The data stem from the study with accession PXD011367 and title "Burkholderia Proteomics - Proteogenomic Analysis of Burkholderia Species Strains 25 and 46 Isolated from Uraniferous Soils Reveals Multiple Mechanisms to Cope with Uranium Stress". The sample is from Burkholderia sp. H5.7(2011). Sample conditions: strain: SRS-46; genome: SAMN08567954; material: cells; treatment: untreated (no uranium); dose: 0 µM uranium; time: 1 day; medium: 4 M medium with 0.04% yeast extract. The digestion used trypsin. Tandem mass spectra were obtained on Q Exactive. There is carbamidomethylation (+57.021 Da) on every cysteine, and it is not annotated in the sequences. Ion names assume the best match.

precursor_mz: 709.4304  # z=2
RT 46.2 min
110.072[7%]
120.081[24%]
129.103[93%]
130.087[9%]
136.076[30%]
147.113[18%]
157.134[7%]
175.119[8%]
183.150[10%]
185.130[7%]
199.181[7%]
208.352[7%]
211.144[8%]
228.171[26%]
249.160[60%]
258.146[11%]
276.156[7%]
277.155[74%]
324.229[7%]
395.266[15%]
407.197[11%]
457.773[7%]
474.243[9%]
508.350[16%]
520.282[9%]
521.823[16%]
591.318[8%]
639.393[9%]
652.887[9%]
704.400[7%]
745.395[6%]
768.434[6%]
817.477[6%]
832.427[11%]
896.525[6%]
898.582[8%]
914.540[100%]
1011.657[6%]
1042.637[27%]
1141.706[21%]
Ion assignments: y1 +K 147.113, y2 +E 276.156, y3 +M 407.197, y4 +L 520.282, y5 +A 591.318, y6 +L 704.400, y8 +PL 914.540, y8++ 457.773, y9 +K 1042.637, y9++ 521.823, y10 +V 1141.706, y11++ +Y 652.887, b2 +IY 277.155, b8 898.582, b9 +L 1011.657, y1-H2O 129.103, y1-NH3 130.087, y2-H2O 258.146, y8-H2O 896.525, a2 249.160, int. LA-CO 157.134, int. PL-CO 183.150, int. LA 185.130, int. PL 211.144, int. VK 228.171, int. PLL 324.229, int. PLLA 395.266, int. PLLAL 508.350, int. PLLALM 639.393, immonium Y 136.076
What it could be:
* IYVKPLLALMEK | high
Modified residues: none
Chemical formula: C68H116N14O16S
Precursor error: +3.4 ppm
Bonds covered: 10 of 11
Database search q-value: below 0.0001
Protein match: Phosphoribosylformylglycinamidine cyclo-ligase (purM, A0A102LFF6)
Protein positions: 233-244
Neutral mass: 1416.846 Da
Order not shown by the fragments: P5-L6